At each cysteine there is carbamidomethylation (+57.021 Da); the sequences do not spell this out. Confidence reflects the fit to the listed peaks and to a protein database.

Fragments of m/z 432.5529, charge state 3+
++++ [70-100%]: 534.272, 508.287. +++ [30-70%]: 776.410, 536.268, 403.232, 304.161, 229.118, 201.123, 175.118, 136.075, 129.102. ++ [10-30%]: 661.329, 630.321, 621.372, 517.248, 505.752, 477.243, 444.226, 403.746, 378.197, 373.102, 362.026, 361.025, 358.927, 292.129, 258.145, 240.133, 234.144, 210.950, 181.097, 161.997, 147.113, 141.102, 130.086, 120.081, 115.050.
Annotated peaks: 175.118 is y1 +R | 304.161 is y2 +E | 403.232 is y3 +V | 534.272 is y4 +M | 776.410 is y5 +K[GG] | 229.118 is b2 +VE | 517.248 is y4-NH3 | 444.226 is y6-NH3 2+ | 201.123 is a2 | 292.129 is internal YQ | 136.075 is immonium Y
First choice: VEYQK[GG]MVER
Reliability: near certain
Monoisotopic mass: 1294.6340 Da
Intensity explained: 47%
Cleavages seen: 6 of 8
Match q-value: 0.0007
Measured neutral mass: 1294.637 Da

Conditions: Organism of origin: Mus musculus. Conditions of this sample: material: tibialis anterior muscle (pooled); extract: diGly (K-ε-GG) ubiquitin remnant peptide enrichment. Protease: trypsin. Note that the data were acquired on Orbitrap Fusion Lumos with HCD fragmentation.